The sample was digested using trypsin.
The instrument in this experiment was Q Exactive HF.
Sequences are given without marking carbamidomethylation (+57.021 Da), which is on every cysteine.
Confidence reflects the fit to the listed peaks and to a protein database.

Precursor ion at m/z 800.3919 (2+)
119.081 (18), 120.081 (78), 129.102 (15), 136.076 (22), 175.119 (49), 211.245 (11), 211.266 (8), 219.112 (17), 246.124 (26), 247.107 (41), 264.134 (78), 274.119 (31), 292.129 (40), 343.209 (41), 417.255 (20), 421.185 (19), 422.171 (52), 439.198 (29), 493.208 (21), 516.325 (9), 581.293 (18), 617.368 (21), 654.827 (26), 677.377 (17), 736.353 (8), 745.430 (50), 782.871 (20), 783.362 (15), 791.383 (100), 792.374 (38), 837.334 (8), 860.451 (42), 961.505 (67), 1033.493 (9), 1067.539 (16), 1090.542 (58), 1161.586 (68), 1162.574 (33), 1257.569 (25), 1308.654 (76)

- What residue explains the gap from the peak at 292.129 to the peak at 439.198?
  A difference of 147.069 is observed; it matches phenylalanine (F), residue mass 147.068.

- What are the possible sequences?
  QYFAETDQTVNKR
Confidence: 99%
Competing matches: -

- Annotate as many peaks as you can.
  120.081: immonium F; 136.076: immonium Y; 175.119: y1; 219.112: internal-FA; 264.134: a2; 274.119: b2-H2O; 292.129: b2; 417.255: y3; 421.185: b3-H2O; 422.171: b3-NH3; 439.198: b3; 493.208: b4-NH3; 516.325: y4; 581.293: y10++; 617.368: y5; 654.827: y11++; 736.353: y12++; 745.430: y6; 791.383: precursor-H2O++; 837.334: b7-H2O; 860.451: y7; 961.505: y8; 1090.542: y9; 1161.586: y10; 1308.654: y11

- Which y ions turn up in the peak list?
  y1, y3, y4, y5, y6, y7, y8, y9, y10, y11 and y12.

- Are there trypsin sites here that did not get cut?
  Count: 1. Location: after K12.